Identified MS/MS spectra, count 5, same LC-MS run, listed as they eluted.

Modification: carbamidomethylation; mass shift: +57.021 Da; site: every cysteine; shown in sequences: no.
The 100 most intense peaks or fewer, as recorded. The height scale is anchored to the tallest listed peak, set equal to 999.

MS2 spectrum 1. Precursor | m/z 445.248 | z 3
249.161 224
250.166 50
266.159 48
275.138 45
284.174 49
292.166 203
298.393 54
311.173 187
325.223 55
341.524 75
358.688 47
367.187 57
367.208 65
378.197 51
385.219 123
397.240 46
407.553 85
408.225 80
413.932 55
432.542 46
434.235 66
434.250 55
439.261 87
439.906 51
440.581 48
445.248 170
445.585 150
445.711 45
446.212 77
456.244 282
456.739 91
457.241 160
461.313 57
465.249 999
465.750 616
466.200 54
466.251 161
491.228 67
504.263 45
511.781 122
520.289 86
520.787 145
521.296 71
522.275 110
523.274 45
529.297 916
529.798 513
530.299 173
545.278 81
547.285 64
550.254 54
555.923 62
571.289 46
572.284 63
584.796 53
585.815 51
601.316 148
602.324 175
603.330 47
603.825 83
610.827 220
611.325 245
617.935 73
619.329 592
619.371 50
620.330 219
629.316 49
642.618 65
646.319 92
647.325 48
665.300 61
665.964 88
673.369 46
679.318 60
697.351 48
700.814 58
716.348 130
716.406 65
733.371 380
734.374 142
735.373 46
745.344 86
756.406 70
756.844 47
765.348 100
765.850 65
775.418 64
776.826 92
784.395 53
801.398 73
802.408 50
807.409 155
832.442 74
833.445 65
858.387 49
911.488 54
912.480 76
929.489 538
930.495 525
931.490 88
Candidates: {"IYKPVNPHTHK": "99%"}
Cleavages seen: 9 of 10
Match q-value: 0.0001
Labelled peaks: a2 = 249.161, a2 13C = 250.166, y2-H2O = 266.159, y2 = 284.174, int. YK = 292.166, int. KPV = 325.223, y6++ = 367.187, y3-H2O = 367.208, y3 = 385.219, y10+++ = 407.553, int. PVNP = 408.225, int. KPVN = 439.261, prec+++ = 445.248, prec+++ 13C = 445.585, y8-H2O++ = 456.244, y8-NH3++ = 456.739, y8++ = 465.249, y8++ 13C = 465.750, y8++ 13C2 = 466.251, y4-H2O = 504.263, y9-H2O++ = 520.289, y9-NH3++ = 520.787, y4 = 522.275, y4 13C = 523.274, y9++ = 529.297, y9++ 13C = 529.798, y9++ 13C2 = 530.299, int. PVNPH = 545.278, y5-H2O = 601.316, y10++ = 610.827, y10++ 13C = 611.325, y5 = 619.329, y5 13C = 620.330, y6-NH3 = 716.348, y6 = 733.371, y6 13C = 734.374, y6 13C2 = 735.373, y7 = 832.442, y7 13C = 833.445, y8-H2O = 911.488, y8 = 929.489, y8 13C = 930.495, y8 13C2 = 931.490

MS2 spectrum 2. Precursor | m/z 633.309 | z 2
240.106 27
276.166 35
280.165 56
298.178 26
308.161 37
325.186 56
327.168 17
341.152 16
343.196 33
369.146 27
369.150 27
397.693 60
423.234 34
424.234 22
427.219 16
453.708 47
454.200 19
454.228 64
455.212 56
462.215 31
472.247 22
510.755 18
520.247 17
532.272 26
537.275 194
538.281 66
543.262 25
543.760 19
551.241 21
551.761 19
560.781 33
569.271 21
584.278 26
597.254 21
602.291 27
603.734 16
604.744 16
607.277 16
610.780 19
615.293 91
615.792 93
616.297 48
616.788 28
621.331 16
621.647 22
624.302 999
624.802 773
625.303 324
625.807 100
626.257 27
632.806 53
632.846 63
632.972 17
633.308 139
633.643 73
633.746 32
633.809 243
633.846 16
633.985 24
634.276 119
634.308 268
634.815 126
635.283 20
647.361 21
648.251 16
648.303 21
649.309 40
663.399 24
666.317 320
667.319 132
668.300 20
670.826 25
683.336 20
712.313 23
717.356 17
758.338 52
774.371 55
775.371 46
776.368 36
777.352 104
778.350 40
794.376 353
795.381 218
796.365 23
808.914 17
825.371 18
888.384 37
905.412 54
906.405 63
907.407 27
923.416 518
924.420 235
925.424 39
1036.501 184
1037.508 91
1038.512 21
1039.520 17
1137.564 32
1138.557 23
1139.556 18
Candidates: {"QTIEQENFTR": "99%"}
Cleavages seen: 7 of 9
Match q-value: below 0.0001
Labelled peaks: y2 = 276.166, b3-H2O = 325.186, b3 = 343.196, y6++ = 397.693, y3 = 423.234, b4-H2O = 454.228, b4-NH3 = 455.212, y7++ = 462.215, y4-NH3 = 520.247, y4 = 537.275, y4 13C = 538.281, prec-H2O++ = 624.302, prec-H2O++ 13C = 624.802, prec-H2O++ 13C2 = 625.303, prec-H2O++ 13C3 = 625.807, prec++ = 633.308, y5-H2O = 648.303, y5 = 666.317, y5 13C = 667.319, b6-NH3 = 712.313, y6-NH3 = 777.352, y6-NH3 13C = 778.350, y6 = 794.376, y6 13C = 795.381, b7-H2O = 825.371, y7-H2O = 905.412, y7 = 923.416, y7 13C = 924.420, y7 13C2 = 925.424, y8 = 1036.501, y8 13C = 1037.508, y8 13C2 = 1038.512, y8 13C3 = 1039.520

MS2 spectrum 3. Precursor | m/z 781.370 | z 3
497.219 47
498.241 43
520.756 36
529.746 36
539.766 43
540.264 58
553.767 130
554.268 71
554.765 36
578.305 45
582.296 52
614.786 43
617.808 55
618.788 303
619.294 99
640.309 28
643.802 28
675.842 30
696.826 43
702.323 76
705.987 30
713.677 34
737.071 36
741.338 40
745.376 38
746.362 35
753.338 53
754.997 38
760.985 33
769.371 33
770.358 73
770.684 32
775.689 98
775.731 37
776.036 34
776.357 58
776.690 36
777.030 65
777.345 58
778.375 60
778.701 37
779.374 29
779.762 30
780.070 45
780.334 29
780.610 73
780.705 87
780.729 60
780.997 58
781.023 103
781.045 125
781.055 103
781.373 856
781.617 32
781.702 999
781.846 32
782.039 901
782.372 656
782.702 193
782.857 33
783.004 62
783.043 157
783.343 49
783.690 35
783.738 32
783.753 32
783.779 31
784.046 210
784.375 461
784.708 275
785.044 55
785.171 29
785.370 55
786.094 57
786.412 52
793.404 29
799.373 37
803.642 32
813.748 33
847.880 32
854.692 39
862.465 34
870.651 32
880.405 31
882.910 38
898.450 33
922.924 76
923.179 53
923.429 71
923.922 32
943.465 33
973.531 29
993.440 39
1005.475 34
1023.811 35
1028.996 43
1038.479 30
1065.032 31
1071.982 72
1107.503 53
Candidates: {"KASAGYYDHLPTSGNMAGQAFR": "90%"}
Cleavages seen: 6 of 21
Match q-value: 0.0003
Labelled peaks: b9++ = 497.219, b10++ = 553.767, b10++ 13C = 554.268, b10++ 13C2 = 554.765, y5 = 578.305, y12++ = 618.788, y12++ 13C = 619.294, b12-H2O++ = 643.802, prec-NH3+++ = 775.689, prec+++ = 781.373, prec+++ 13C = 781.702, prec+++ 13C2 = 782.039, prec+++ 13C3 = 782.372, b17++ = 882.910, b9 = 993.440, y10 = 1038.479, y20++ = 1071.982, y21++ = 1107.503

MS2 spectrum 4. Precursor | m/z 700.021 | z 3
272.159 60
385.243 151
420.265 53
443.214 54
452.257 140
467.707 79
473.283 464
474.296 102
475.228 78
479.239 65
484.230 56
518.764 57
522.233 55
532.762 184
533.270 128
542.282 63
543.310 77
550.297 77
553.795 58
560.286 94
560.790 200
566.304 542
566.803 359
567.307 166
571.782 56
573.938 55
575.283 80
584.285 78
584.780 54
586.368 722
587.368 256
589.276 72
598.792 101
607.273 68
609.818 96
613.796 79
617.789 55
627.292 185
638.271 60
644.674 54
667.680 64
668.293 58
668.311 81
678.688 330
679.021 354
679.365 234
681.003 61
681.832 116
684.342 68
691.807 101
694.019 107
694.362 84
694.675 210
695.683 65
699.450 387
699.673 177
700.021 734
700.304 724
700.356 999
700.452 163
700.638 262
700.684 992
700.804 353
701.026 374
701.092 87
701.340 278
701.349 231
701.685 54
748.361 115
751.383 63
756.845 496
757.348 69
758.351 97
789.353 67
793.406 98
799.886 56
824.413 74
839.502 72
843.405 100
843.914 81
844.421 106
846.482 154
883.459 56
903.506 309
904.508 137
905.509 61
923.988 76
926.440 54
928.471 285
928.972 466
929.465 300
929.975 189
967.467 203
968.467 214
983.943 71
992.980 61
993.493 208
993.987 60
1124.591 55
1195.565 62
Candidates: {"LEGIWHSGSPMGM[Oxidation]IINAIR": "99%"}
Cleavages seen: 10 of 18
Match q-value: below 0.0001
Labelled peaks: a3 = 272.159, y8++ = 452.257, y4 = 473.283, b9-H2O++ = 475.228, b9++ = 484.230, b10++ = 532.762, y10++ = 566.304, y10++ 13C = 566.803, y10++ 13C2 = 567.307, y5 = 586.368, y5 13C = 587.368, b11-H2O++ = 589.276, y11++ = 609.818, b12-H2O++ = 617.789, prec-CH4SO+++ = 678.688, prec-CH4SO+++ 13C = 679.021, prec-H2O+++ = 694.019, prec+++ = 700.021, prec+++ 13C = 700.356, prec+++ 13C2 = 700.684, b14++ = 756.845, b14++ 13C = 757.348, y15++ = 843.405, y15++ 13C = 843.914, y15++ 13C2 = 844.421, y7 = 846.482, y8 = 903.506, y8 13C = 904.508, y8 13C2 = 905.509, y17++ = 928.471, y17++ 13C = 928.972, b9 = 967.467, b9 13C = 968.467, y18++ = 992.980, b11 = 1195.565

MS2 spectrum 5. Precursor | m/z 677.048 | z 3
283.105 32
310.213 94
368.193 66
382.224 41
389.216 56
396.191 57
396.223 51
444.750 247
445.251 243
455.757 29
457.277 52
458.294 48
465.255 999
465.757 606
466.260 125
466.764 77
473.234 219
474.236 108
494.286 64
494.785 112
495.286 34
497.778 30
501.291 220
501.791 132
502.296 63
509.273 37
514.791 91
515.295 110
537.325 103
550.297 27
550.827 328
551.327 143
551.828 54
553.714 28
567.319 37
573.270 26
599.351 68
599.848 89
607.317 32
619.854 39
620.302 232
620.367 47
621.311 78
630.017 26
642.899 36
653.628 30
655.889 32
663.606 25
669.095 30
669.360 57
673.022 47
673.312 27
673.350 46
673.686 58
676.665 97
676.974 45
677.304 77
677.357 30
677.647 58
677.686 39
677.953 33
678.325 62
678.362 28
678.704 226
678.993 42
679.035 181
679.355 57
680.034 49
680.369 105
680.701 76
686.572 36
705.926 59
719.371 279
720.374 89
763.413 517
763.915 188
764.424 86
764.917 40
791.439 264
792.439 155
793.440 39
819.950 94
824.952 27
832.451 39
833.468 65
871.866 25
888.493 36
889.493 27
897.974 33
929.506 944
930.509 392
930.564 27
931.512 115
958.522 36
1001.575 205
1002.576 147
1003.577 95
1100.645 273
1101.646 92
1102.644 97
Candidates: {"LAIDHQIPIVPIVFPDNK": "90%"}
Cleavages seen: 10 of 17
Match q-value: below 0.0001
Labelled peaks: int. PIV = 310.213, b7++ = 396.223, b8++ = 444.750, b8++ 13C = 445.251, int. PIVF = 457.277, y8++ = 465.255, y8++ 13C = 465.757, y8++ 13C2 = 466.260, y8++ 13C3 = 466.764, y4 = 473.234, y4 13C = 474.236, b9++ = 501.291, b9++ 13C = 501.791, b9++ 13C2 = 502.296, y9++ = 514.791, y9++ 13C = 515.295, b5 = 550.297, b10++ = 550.827, b10++ 13C = 551.327, b10++ 13C2 = 551.828, b11++ = 599.351, b11++ 13C = 599.848, y11++ = 619.854, y5 = 620.302, y5 13C = 621.311, b12++ = 655.889, int. PIVFPD = 669.360, y6 = 719.371, y6 13C = 720.374, b7 = 791.439, b7 13C = 792.439, b7 13C2 = 793.440, y7 = 832.451, b8 = 888.493, b8 13C = 889.493, y8 = 929.506, y8 13C = 930.509, y8 13C2 = 931.512, y17++ = 958.522, b9 = 1001.575, b9 13C = 1002.576, b9 13C2 = 1003.577, b10 = 1100.645, b10 13C = 1101.646, b10 13C2 = 1102.644

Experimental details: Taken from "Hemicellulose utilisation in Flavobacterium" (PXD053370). Taxonomy: Flavobacterium sp. F52. Experimental condition: strain: DSM2064 (UW101); material: whole cells; medium: minimal A medium with xyloglucan. Enzyme used for proteolysis: trypsin. Note that the instrument was Orbitrap Fusion.